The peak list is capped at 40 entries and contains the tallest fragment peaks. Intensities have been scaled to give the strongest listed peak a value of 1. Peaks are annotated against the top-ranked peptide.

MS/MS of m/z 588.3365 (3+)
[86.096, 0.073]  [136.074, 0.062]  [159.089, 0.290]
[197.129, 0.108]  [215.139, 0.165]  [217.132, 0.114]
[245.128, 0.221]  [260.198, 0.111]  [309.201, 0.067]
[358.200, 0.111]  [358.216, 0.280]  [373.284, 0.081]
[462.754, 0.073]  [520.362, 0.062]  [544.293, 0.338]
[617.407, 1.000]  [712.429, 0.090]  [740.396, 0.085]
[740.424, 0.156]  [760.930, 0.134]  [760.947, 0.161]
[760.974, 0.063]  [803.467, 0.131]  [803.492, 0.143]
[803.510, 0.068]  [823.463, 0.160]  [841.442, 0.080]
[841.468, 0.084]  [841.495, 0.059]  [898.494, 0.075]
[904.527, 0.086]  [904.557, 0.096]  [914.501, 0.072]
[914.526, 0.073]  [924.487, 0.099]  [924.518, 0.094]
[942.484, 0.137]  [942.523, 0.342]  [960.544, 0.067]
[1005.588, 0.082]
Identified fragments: 260.198: y2+ +IK, 373.284: y3+ +I, 520.362: y4+ +F, 617.407: y5+ +P, 309.201: y5++, 803.492: y6+ +W, 904.527: y7+ +T, 1005.588: y8+ +T, 760.930: y12++, 544.293: b4-H2O+, 740.396: b6-H2O+, 841.468: b7-H2O+, 942.523: b8-H2O+, 215.139: a2+, 197.129: PV internal, 245.128: PF internal, 358.216: PFI internal, 86.096: imm. L/I, 136.074: imm. Y, 159.089: imm. W
Top candidate: EIYRPVTTWPFIIK (confidence 0.99)
PTMs: none; Chemical formula: C87H131N19O20; Calculated mass: 1761.9818 Da; Error: +3.3 ppm; Explained intensity: 66%; From protein: DBH-like monooxygenase protein 1 (MOXD1, Q6UVY6); Location: 497-510; Order not fixed by the main ion series: E1-I2, Y3-V6, I13-K14

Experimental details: Source organism: Homo sapiens. Protein cleavage by trypsin. The peptides were measured on TripleTOF 5600.